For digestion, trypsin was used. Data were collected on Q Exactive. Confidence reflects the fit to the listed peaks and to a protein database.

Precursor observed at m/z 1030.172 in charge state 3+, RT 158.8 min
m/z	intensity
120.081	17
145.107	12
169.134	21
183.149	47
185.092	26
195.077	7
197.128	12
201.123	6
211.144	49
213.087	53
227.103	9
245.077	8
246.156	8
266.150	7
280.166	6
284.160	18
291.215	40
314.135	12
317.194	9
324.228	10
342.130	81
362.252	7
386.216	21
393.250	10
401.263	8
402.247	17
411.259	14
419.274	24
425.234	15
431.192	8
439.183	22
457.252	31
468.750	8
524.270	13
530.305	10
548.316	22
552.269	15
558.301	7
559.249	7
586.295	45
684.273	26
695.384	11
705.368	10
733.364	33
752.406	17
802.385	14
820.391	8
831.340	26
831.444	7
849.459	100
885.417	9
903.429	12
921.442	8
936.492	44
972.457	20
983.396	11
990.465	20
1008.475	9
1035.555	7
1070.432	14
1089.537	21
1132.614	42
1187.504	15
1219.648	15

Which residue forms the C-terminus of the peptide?
Lysine (K)

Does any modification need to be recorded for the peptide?
Yes. Present: an iTRAQ 4-plex tag on the N-terminus, phosphorylation on S3 and an iTRAQ 4-plex tag on K26.

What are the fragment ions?
y1 +K(itraq4) 291.215, y2 +Q 419.274, y3 +E 548.316, y4 +F 695.384, y5 +G 752.406, y6 +P 849.459, y6++ 425.234, y7 +S 936.492, y7++ 468.750, y8 +V 1035.555, y9 +P 1132.614, y10 +S 1219.648, b1 +(itraq4)-T 246.156, b2 +A 317.194, b5 +S(ph)AE 684.273, b6 +F 831.340, y2-H2O 401.263, y2-NH3 402.247, y3-H2O 530.305, y3-NH3++ 266.150, y6-H2O 831.444, y9-NH3++ 558.301, b3-H3PO4 386.216, b4-H3PO4 457.252, b5-H3PO4 586.295, b6-H3PO4 733.364, b7-H3PO4 820.391, b8-H3PO4 921.442, b9-H3PO4 1008.475, b10-H2O 1187.504, internal VP-CO 169.134, internal PL-CO 183.149, internal SP 185.092, internal VP 197.128, internal LS 201.123, internal PL 211.144, internal PD 213.087, internal EP 227.103, internal DE 245.077, internal SVP 284.160, internal PLL 324.228, internal PDE 342.130, internal PLLS 411.259, internal PGFE 431.192, internal PDEP 439.183, internal PDEPL 552.269, internal PGFEQ 559.249, immonium F 120.081

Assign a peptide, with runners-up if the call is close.
  (itraq4)-TAS(ph)AEFSTSVPDEPLLSPVSPGFEQK(itraq4) (0.99)

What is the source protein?
Serine/threonine-protein kinase D1 (Prkd1, Q62101), residues 215 to 240.

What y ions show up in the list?
y1, y2, y3, y4, y5, y6, y7, y8, y9 and y10.

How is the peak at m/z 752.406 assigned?
The signal at m/z 752.406 corresponds to y5, namely the last 5 residues (GFEQK), charge 1+.